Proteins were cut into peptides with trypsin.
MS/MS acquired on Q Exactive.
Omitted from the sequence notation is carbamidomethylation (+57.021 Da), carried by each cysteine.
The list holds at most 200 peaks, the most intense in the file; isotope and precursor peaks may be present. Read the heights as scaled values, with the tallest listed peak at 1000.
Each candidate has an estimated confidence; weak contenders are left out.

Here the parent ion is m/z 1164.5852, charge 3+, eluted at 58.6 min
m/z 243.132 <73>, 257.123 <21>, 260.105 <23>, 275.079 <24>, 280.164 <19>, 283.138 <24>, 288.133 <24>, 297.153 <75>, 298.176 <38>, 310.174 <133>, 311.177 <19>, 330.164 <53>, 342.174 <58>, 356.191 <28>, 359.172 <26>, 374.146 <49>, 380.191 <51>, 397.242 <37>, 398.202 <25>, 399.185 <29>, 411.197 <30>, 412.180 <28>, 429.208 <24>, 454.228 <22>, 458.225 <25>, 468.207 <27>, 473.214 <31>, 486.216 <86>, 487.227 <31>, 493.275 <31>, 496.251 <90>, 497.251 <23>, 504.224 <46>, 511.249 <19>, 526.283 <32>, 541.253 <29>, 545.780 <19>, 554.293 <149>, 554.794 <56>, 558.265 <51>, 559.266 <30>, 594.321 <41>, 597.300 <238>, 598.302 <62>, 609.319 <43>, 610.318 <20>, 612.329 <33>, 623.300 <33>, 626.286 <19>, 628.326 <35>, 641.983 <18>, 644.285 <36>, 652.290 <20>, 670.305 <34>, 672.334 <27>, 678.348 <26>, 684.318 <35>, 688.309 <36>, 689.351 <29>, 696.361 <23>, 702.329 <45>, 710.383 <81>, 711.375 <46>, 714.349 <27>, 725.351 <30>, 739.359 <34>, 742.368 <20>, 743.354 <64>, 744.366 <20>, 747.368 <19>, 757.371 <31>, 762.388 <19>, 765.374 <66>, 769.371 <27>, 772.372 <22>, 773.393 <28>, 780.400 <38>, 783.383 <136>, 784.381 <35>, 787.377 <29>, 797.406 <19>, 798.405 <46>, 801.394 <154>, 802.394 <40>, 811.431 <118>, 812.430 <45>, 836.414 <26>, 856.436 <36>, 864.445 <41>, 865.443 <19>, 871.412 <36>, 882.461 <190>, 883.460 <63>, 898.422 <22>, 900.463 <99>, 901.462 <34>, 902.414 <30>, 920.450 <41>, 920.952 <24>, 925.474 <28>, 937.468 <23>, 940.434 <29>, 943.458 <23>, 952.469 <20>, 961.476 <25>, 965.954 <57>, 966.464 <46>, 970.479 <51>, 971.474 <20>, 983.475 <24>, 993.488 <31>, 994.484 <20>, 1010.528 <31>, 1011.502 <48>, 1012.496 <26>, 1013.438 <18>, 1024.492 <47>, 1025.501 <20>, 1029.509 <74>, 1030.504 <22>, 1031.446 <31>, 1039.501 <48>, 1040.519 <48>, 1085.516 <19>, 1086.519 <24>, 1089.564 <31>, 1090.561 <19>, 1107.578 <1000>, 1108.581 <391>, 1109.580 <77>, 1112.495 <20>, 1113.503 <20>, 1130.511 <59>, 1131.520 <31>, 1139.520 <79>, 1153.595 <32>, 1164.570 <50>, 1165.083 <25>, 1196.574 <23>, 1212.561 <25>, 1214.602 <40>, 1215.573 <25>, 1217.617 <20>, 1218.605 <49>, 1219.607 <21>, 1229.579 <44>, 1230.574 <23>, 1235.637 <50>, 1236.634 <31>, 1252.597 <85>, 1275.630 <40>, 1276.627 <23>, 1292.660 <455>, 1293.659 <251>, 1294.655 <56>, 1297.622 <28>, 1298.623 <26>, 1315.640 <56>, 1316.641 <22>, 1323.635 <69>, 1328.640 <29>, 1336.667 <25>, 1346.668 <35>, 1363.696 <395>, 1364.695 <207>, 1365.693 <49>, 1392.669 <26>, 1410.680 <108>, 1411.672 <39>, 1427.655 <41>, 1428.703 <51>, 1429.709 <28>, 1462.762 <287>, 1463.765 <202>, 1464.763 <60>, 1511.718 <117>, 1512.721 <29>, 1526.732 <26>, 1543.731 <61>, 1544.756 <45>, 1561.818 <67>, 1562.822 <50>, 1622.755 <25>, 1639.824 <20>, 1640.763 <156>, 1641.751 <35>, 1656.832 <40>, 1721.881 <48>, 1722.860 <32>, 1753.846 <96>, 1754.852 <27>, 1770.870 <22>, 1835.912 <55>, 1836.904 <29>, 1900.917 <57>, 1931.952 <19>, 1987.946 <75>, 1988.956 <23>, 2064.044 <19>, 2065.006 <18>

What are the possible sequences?
IESSSPTVVEGQTLDLNCVVAGQPQATITWYK, probability 99%

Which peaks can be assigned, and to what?
310.174: y2, 496.251: y3, 597.300: y4, 710.383: y5, 811.431: y6, 882.461: y7, 1010.528: y8, 1107.578: y9, 554.293: y9^2, 1235.637: y10, 1292.660: y11, 1363.696: y12, 1462.762: y13, 1561.818: y14, 1721.881: y15, 1835.912: y16, 2064.044: y18, 243.132: b2, 330.164: b3, 504.224: b5, 702.329: b7, 801.394: b8, 900.463: b9, 1029.509: b10, 1086.519: b11, 1214.602: b12, 1315.640: b13, 1428.703: b14, 1543.731: b15, 1656.832: b16, 1770.870: b17, 864.445: y7-H2O, 993.488: y8-NH3, 1089.564: y9-H2O, 545.780: y9-NH3^2, 1217.617: y10-H2O, 1218.605: y10-NH3, 609.319: y10-H2O^2, 1275.630: y11-NH3, 1346.668: y12-NH3, 1931.952: y17-NH3, 399.185: b4-H2O, 486.216: b5-H2O, 684.318: b7-H2O, 783.383: b8-H2O, 1011.502: b10-H2O, 1196.574: b12-H2O, 1297.622: b13-H2O, 1526.732: b15-NH3, 1639.824: b16-NH3, 1753.846: b17-NH3, 1164.570: precursor^3, 257.123: internal AGQ, 260.105: internal CV, 275.079: internal NC, 280.164: internal PTV-H2O, 283.138: internal GQP, 288.133: internal TW, 297.153: internal PQA, 298.176: internal PTV, 356.191: internal VAGQ, 359.172: internal CVV, 374.146: internal NCV, 397.242: internal PTVV, 398.202: internal PQAT, 411.197: internal GQPQ, 458.225: internal QTLD, 473.214: internal NCVV, 487.227: internal LNCV, 526.283: internal PTVVE, 612.329: internal PQATIT, 311.177: y2 isotope, 497.251: y3 isotope, 554.794: y9^2 isotope, 598.302: y4 isotope, 784.381: b8-H2O isotope, 802.394: b8 isotope, 812.430: y6 isotope, 865.443: y7-H2O isotope, 883.460: y7 isotope, 901.462: b9 isotope, 994.484: y8-NH3 isotope, 1030.504: b10 isotope, 1090.561: y9-H2O isotope, 1108.581: y9 isotope, 1109.580: y9 2nd isotope, 1219.607: y10-NH3 isotope, 1236.634: y10 isotope, 1276.627: y11-NH3 isotope, 1293.659: y11 isotope, 1294.655: y11 2nd isotope, 1298.623: b13-H2O isotope, 1316.641: b13 isotope, 1364.695: y12 isotope, 1365.693: y12 2nd isotope, 1429.709: b14 isotope, 1463.765: y13 isotope, 1464.763: y13 2nd isotope, 1562.822: y14 isotope, 1754.852: b17-NH3 isotope, 1836.904: y16 isotope

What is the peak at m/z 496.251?
That's y3 at m/z 496.251, in other words the last 3 residues (WYK), charge 1+.

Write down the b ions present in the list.
b2, b3, b5, b7, b8, b9, b10, b11, b12, b13, b14, b15, b16 and b17.

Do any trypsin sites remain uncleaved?
Zero.